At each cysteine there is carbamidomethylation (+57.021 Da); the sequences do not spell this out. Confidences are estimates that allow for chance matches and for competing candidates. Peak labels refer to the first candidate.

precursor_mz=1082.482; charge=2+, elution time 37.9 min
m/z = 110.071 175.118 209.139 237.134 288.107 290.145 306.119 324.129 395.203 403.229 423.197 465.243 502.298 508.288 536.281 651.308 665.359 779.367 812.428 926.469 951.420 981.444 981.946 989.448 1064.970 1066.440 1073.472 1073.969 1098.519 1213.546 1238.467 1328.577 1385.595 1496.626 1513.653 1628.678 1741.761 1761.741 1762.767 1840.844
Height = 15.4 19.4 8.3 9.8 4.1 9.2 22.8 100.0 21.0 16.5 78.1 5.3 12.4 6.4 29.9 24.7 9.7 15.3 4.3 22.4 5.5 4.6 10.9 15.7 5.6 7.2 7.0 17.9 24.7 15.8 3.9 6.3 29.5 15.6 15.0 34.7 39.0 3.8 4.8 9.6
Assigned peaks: y1 +R (175.118) | y2 +D (290.145) | y3 +I (403.229) | y4 +V (502.298) | y5 +Y (665.359) | y6 +F (812.428) | y7 +N (926.469) | y9 +GD (1098.519) | y10 +D (1213.546) | y11 +D (1328.577) | y12 +G (1385.595) | y13 +Q (1513.653) | y14 +D (1628.678) | y15 +I (1741.761) | y16 +V (1840.844) | y17(2+) +H (989.448) | b3 +GEH (324.129) | b4 +V (423.197) | b5 +I (536.281) | b6 +D (651.308) | b7 +Q (779.367) | b9 +GD (951.420) | b10 +D (1066.440) | b16 (1761.741) | y13-NH3 (1496.626) | b3-H2O (306.119) | a4 (395.203) | a5 (508.288) | prec-H2O(2+) (1073.472) | prec-NH3(2+) (1073.969) | internal-HV-CO (209.139) | internal-HV (237.134) | internal-HVID (465.243) | imm. H (110.071)
Best hit: GEHVIDQGDDGDNFYVIDR
Certainty: 99%
Formula: C92H134N26O35
Intensity explained: 95%
Bonds covered: 16 of 18
Source protein: cAMP-dependent protein kinase type II-beta regulatory subunit (PRKAR2B, P31323)
Location: 178-196
Residues the ladder does not order: G1-E2, G11-D12

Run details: organism=Homo sapiens. Fragmentation type: HCD.